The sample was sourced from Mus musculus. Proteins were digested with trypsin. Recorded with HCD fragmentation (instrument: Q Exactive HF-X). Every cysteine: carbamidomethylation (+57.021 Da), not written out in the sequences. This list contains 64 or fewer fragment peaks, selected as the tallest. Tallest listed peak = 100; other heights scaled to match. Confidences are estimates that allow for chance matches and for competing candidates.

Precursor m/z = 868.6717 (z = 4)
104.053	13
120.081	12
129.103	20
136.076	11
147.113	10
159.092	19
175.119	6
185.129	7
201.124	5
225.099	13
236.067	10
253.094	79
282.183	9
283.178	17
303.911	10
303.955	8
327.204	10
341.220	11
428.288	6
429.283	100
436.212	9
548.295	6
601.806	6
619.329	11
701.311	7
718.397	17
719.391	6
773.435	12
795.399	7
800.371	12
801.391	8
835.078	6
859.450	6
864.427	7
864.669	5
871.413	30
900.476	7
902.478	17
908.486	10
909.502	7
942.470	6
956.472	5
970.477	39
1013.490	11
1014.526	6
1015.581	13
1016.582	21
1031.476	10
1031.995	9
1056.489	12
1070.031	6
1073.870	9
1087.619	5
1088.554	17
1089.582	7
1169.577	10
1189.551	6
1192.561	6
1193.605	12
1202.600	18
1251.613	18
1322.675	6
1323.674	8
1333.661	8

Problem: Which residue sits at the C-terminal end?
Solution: K = lysine.

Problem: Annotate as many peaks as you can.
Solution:
y1 147.113
y4 429.283
y7 773.435
y8 902.478
y9 1088.554
y10 1202.600
y10^2 601.806
y11 1333.661
y18^2 1031.476
y22^2 1251.613
y29^3 1073.870
b2 253.094
b6 701.311
b7 800.371
b8 871.413
b8^2 436.212
b9 970.477
b18^2 956.472
b19^2 1013.490
b20^2 1070.031
b22^2 1192.561
y1-H2O 129.103
a2 225.099
precursor-NH3^4 864.427
int AI 185.129
int AIP 282.183
int PGK 283.178
int PTK 327.204
int PFGFVA 619.329
immonium M 104.053
immonium F 120.081
immonium W 159.092

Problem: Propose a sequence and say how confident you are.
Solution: DHPFGFVAVPTKNPDGTMNLMNWECAIPGKK (confidence 99%)

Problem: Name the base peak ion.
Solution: The peak at m/z 429.283 is assigned to y4, which represents the last 4 residues (PGKK), charge 1+.

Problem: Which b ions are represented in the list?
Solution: b2, b6, b7, b8, b9, b18, b19, b20 and b22.

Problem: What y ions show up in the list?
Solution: y1, y4, y7, y8, y9, y10, y11, y18, y22 and y29.